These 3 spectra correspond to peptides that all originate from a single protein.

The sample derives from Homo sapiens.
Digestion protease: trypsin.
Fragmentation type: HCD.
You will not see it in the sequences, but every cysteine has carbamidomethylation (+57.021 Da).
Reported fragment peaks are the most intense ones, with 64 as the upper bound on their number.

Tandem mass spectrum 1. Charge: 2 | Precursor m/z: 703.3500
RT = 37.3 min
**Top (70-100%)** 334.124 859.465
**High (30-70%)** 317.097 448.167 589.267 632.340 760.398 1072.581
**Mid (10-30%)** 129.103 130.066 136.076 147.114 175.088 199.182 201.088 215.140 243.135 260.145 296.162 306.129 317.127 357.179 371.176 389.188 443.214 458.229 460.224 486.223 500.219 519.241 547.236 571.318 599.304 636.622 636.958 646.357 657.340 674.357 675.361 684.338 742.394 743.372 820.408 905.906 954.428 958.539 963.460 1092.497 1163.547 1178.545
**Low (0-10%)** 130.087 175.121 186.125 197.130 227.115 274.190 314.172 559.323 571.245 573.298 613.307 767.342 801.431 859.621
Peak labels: 129.10 y1-18, 130.09 y1-17, 147.11 y1, 306.13 a2, 334.12 b2, 448.17 b3, 519.24 a4, 547.24 b4, 632.34 y6, 742.39 y7-18, 743.37 y7-17, 760.40 y7, 859.47 y8, 958.54 y9, 1072.58 y10
Candidate: M[Oxidation]WNVVQSNNGIK [very high, 98%]

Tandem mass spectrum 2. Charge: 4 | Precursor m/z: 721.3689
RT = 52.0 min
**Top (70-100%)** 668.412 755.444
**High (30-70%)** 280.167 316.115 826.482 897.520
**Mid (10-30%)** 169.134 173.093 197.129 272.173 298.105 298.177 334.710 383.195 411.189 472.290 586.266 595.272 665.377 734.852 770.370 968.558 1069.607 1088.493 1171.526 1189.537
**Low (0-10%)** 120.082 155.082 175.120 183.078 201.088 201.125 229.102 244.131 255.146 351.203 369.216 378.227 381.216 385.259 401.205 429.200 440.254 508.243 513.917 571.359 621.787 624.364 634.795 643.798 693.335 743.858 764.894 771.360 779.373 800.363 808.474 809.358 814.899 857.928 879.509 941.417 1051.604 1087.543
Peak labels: 120.08 imm(F), 169.13 int. PV-28, 173.09 a2, 175.12 y1, 183.08 b2-18, 197.13 int. PV, 201.09 b2, 201.13 int. VT, 229.10 int. PM, 244.13 int. TAA, 255.15 y2-17, 272.17 y2, 280.17 int. TPV-18, 298.11 b3-18, 298.18 int. TPV, 316.12 b3, 334.71 y6^2, 369.22 int. PVTA, 378.23 y7^2, 385.26 y3, 401.21 a4, 411.19 b4-18, 429.20 b4, 440.25 y9-18^2, 472.29 y4, 508.24 b5-18, 571.36 y5, 624.36 y13-18^2, 668.41 y6, 755.44 y7, 800.36 b16-18^2, 808.47 y8-18, 826.48 y8, 879.51 y9-18, 897.52 y9, 968.56 y10, 1051.60 y11-18, 1069.61 y11
Candidate: EADLPMTAASHSSAFTPVTAAASPVSLPR [very high, 99%]

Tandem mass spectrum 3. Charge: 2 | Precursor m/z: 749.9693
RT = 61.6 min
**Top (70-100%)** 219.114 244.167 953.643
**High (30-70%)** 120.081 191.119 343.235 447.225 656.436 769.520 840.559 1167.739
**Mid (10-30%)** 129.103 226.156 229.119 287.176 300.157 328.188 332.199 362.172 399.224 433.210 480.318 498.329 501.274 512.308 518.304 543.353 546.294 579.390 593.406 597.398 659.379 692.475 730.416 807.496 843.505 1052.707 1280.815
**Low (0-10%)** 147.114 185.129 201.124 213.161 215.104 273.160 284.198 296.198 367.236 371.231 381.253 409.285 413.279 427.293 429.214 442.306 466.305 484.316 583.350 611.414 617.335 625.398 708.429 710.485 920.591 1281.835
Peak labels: 120.08 imm(F), 129.10 y1-18, 147.11 y1, 185.13 int. AL, 191.12 a2, 201.12 int. TV, 213.16 int. VL, 215.10 int. DV, 219.11 b2, 226.16 y2-18, 229.12 int. LD, 244.17 y2, 284.20 int. VLA, 296.20 int. VVP, 300.16 int. ALD, 328.19 int. LDV, 332.20 b3, 343.24 y3, 399.22 int. ALDV, 413.28 int. LTVV, 427.29 int. ILTV, 429.21 b4-18, 442.31 y4, 447.23 b4, 543.35 y5, 546.29 b5, 656.44 y6, 659.38 b6, 730.42 b7, 769.52 y7, 840.56 y8, 843.51 b8, 953.64 y9, 1052.71 y10, 1167.74 y11, 1280.82 y12
Candidate: FALDVLAILTVVPK [very high, 99%]

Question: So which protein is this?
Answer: DDB1- and CUL4-associated factor 1 (DCAF1, Q9Y4B6).